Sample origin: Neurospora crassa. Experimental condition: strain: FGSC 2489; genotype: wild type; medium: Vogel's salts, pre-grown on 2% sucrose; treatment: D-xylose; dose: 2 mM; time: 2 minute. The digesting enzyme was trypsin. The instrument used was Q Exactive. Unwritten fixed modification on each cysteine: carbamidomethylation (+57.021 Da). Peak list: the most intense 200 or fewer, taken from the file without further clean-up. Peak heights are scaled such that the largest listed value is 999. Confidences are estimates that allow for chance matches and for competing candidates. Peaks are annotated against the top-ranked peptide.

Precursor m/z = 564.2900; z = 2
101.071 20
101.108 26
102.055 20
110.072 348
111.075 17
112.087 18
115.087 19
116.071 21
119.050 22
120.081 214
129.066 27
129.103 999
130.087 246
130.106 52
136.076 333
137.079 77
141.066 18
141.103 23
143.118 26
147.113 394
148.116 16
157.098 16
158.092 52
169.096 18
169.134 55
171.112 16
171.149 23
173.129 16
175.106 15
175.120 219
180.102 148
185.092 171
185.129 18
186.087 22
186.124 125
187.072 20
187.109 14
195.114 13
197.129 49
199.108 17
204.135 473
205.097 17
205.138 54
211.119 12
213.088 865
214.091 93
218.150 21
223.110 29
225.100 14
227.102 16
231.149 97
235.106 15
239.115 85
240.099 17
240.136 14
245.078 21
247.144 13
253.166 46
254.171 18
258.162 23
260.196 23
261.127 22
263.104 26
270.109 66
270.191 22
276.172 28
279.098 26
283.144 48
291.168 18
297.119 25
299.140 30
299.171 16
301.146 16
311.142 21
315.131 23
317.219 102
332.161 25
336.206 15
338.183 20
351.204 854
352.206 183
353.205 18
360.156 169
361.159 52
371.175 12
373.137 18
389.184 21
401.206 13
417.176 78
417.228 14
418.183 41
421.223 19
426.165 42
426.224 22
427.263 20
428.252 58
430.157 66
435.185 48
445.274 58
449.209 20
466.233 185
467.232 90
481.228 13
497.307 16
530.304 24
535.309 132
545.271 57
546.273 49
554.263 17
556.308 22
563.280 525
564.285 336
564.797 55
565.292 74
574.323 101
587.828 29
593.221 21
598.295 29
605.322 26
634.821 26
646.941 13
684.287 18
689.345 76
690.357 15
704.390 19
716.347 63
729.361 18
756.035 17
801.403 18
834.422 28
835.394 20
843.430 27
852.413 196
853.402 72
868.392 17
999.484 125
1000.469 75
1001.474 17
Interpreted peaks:
Q immonium: 101.071
a1: 101.108
E immonium: 102.055
F immonium: 120.081
y1-18: 129.103
y1-17: 130.087
y1-18 isotope: 130.106
Y immonium: 136.076
Y immonium isotope: 137.079
y1: 147.113
y1 isotope: 148.116
b2-18: 258.162
y2: 260.196
b2: 276.172
int(EQG-18): 297.119
int(QGI): 299.171
int(EQG): 315.131
y3: 317.219
int(DEQ): 373.137
b3-18: 421.223
int(FYD): 426.165
y4-17: 428.252
int(DEQG): 430.157
y4: 445.274
b4: 554.263
y5-18: 556.308
y5: 574.323
y6: 689.345
y7-17: 835.394
y7: 852.413
b7: 868.392
y8: 999.484
Peptide candidates:
1. KFYDEQGIK	0.99
Modified residues: none; Chemical formula: C52H78N12O16; Calculated monoisotopic mass: 1126.5659 Da; Precursor mass error: -0.4 ppm; Explained intensity: 32%; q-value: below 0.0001; Protein's organism: Neurospora crassa; Observed mass: 1126.565 Da; Order not fixed by the main ion series: none